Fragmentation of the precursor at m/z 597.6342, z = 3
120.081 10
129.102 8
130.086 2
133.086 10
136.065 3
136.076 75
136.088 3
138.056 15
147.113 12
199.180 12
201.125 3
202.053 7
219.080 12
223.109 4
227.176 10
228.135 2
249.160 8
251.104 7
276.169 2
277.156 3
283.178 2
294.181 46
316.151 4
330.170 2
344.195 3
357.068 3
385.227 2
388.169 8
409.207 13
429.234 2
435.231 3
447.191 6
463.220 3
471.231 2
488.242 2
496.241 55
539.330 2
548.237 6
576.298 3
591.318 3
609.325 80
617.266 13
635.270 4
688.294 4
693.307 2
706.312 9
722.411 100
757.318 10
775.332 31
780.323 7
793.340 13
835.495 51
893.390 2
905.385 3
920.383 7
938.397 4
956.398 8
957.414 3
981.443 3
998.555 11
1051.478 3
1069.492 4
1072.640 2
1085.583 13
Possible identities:
  AM[Oxidation]LDTSASYLLLSDFK (99%)
Theoretical neutral mass: 1789.8808 Da; Precursor error: -0.0 ppm; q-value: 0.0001; Observed mass: 1789.881 Da
Peak labels: {"120.081": "Imm-F", "129.102": "y1-H2O", "130.086": "y1-NH3", "136.076": "Imm-Y", "147.113": "y1", "199.180": "int. LL-CO", "201.125": "int. LS", "219.080": "b2", "223.109": "int. SY-CO", "227.176": "int. LL", "251.104": "int. SY", "276.169": "y2-H2O", "277.156": "y2-NH3", "294.181": "y2", "316.151": "int. LSD", "409.207": "y3", "429.234": "int. LLSD", "447.191": "b4", "463.220": "int. LSDF", "496.241": "y4", "548.237": "b5", "576.298": "precursor-CH4SO+++", "591.318": "y5-H2O", "609.325": "y5", "617.266": "b6-H2O", "635.270": "b6", "688.294": "b7-H2O", "706.312": "b7", "722.411": "y6", "775.332": "b8-H2O", "793.340": "b8", "835.495": "y7", "938.397": "b9-H2O", "956.398": "b9", "998.555": "y8", "1051.478": "b10-H2O", "1069.492": "b10", "1085.583": "y9"}

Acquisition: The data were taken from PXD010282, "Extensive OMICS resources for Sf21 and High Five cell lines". The study's record names Spodoptera frugiperda and Trichoplusia ni. The proteins underwent trypsin digestion. Charge deconvolution was applied to those fragments whose charge was readable.